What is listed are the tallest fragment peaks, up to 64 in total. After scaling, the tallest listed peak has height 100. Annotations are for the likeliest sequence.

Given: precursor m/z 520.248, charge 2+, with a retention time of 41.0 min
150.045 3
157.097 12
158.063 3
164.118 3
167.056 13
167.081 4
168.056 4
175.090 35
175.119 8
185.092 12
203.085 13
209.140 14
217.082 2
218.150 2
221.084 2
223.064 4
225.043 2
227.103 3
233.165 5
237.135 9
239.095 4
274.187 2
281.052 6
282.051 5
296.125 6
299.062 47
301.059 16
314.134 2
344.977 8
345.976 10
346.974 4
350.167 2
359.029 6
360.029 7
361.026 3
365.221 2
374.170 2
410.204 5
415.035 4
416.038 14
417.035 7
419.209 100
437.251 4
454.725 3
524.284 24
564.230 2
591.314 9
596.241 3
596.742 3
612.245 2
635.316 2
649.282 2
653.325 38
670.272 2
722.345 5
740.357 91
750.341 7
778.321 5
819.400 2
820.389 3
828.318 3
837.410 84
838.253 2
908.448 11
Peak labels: y1 (175.119); y2 (274.187); y3 (437.251); y4 (524.284); y5 (653.325); y6 (740.357); y7 (837.410); y7^2 (419.209); y8 (908.448); y8^2 (454.725); b2 (203.085); y5-H2O (635.316); y6-H2O (722.345); y7-H2O (819.400); y7-NH3 (820.389); y7-H2O^2 (410.204); a2 (175.090); int. PS-CO (157.097); int. PS-H2O (167.081); int. PS (185.092); int. SE (217.082); int. PSE-H2O (296.125); int. PSE (314.134); int. PSESY (564.230)
Plausible peptides:
1. MAPSESYVR, high
Monoisotopic mass: 1038.4804 Da | Matched intensity: 65% | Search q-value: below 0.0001 | Protein match: Ferredoxin oxidoreductase gamma subunit (forG1, O67256) | Species: Aquifex aeolicus | Precursor neutral mass: 1038.481 Da

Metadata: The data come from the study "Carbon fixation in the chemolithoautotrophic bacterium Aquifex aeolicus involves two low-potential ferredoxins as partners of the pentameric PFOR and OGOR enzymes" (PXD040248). The sample was obtained from Aquifex aeolicus. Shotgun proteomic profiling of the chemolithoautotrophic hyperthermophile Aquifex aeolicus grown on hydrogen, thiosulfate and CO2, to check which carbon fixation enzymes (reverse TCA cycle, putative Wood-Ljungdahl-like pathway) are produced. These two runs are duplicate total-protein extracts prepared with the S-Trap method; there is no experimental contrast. Experimental condition: strain: VF5; material: cells; medium: SME mineral medium with thiosulfate under H2/CO2; time: late exponential phase; extract: total protein extract (5% SDS), S-Trap digestion. Proteins were cut into peptides with trypsin. Fragment spectra were generated by HCD and measured on Q Exactive.